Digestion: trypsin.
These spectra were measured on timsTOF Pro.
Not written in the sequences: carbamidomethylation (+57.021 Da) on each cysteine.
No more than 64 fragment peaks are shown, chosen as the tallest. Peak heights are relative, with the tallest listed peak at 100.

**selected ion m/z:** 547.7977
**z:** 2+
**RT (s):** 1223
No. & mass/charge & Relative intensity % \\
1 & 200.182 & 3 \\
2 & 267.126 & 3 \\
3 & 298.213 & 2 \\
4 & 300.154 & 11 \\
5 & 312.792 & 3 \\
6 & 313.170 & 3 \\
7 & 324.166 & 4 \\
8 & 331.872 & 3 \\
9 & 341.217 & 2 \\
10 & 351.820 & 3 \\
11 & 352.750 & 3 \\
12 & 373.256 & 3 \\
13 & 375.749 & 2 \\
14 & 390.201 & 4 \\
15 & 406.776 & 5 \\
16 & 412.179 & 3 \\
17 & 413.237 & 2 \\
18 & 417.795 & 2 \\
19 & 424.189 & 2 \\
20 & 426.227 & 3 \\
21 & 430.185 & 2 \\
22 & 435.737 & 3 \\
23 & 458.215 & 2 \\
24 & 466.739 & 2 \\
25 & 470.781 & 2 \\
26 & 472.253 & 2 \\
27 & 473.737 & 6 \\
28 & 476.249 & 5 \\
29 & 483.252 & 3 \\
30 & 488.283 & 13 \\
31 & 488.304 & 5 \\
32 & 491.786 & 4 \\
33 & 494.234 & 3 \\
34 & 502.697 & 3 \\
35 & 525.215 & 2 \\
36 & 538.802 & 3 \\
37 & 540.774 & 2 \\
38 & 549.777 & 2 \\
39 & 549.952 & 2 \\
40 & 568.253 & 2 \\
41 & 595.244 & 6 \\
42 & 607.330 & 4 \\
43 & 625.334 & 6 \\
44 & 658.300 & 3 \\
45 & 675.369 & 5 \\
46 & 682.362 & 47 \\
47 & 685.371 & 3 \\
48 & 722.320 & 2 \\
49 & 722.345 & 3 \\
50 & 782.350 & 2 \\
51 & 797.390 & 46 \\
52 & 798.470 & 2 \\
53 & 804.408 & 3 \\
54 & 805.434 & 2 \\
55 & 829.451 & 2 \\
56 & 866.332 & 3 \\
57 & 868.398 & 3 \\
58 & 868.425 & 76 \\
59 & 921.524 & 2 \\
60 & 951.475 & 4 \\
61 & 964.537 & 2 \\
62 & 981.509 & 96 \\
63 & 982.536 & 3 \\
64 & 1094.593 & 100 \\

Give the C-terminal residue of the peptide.
Arginine, written R.

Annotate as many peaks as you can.
b3+ (298.213), int. LAD (300.154), y5++ (313.170), y3+ (373.256), b4+ (413.237), y4+ (488.283), y6+ (682.362), b7+ (722.345), y7+ (797.390), y8+ (868.425), y9+ (981.509), precursor+ (1094.593)

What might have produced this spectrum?
ILADGHDVVR
How sure: very strong

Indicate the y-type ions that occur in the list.
y3, y4, y5, y6, y7, y8 and y9.

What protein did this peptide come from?
ABC transporter ATP-binding protein (CCNA_03483, A0A0H3CCD9), residues 68 to 77.